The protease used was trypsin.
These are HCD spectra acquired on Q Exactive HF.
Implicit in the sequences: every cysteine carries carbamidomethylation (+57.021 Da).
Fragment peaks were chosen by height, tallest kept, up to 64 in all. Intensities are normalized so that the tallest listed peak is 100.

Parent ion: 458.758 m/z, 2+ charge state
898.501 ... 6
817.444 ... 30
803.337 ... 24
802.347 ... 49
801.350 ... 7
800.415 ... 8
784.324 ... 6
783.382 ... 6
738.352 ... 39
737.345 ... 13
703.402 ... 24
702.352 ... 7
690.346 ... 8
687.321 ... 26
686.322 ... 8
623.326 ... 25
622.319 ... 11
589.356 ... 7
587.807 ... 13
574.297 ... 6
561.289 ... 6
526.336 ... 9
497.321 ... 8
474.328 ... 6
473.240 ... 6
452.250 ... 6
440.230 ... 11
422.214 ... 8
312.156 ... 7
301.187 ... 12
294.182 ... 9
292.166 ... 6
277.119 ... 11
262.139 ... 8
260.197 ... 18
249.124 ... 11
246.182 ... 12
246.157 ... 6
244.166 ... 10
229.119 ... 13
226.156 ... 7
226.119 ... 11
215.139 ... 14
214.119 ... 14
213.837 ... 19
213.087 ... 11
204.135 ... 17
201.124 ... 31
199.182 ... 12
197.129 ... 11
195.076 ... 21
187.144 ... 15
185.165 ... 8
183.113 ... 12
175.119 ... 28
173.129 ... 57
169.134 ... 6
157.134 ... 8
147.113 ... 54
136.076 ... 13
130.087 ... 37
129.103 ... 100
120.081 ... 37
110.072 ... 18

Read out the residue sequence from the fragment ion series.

The neutral mass is 915.501 Da for the 2+ precursor at m/z 458.758.

y series, reading in from the C-terminus, initial value water plus a proton (19.018):
y1 147.113: +128.095 = K
y2 260.197: +113.084 = L/I
y4 474.328: +214.131 = possibly L/I + T (order not shown)
y5 589.356: +115.028 = D
y6 703.402: +114.046 = N
y7 817.444: +114.042 = N
From the last y ion to the whole peptide (MH+): 99.06 = V

Reading, N- to C-terminus: VNND[214.131]LK (unresolved stretches are given as masses). Mass does not tell L from I, so L stands for either.

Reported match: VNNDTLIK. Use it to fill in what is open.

214.131: TL, 214.132 by calculation
The peptide's calculated mass is 915.503 Da.

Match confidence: 99%
Marked peaks:
y1-H2O 129.103
y1-NH3 130.087
y1 147.113
b2 214.119
y2 260.197
y4 474.328
y5 589.356
y6 703.402
y7-NH3 800.415
y7 817.444